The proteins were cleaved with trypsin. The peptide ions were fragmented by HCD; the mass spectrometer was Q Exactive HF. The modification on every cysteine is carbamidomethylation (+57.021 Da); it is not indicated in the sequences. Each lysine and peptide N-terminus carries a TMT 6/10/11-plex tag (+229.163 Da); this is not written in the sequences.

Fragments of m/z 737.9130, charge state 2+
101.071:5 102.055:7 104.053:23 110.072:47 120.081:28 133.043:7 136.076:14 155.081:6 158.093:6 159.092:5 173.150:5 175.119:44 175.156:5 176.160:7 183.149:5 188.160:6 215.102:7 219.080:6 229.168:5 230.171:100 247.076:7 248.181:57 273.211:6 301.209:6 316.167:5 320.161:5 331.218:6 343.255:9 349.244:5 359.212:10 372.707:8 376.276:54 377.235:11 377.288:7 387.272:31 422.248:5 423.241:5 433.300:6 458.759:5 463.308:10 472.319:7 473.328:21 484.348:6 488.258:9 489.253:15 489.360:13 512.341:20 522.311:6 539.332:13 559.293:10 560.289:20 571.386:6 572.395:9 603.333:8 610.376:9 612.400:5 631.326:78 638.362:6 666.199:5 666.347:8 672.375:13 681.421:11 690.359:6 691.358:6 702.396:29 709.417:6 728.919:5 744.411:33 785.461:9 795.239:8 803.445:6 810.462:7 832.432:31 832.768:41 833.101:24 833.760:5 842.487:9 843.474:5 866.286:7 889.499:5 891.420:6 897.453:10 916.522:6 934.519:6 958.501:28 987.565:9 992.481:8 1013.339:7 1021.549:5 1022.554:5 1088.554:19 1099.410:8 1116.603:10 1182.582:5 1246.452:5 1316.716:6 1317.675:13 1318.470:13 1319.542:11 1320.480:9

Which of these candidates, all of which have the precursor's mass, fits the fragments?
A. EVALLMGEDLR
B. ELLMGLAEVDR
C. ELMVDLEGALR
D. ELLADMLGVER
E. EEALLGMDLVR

Chosen: E (EEALLGMDLVR).

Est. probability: 99%
Peaks accounted for: immonium E = 102.06; immonium M = 104.05; y1-NH3 = 158.09; y1 = 175.12; whole tag = 230.17; a1 = 331.22; b1 = 359.21; y3 = 387.27; y8^2 = 458.76; b2 = 488.26; b3 = 559.29; b4 = 672.38; y6 = 690.36; parent-H2O^2 = 728.92; b5 = 785.46; y7 = 803.45; b6 = 842.49; y8 = 916.52; y9 = 987.57; b8 = 1088.55; y10 = 1116.60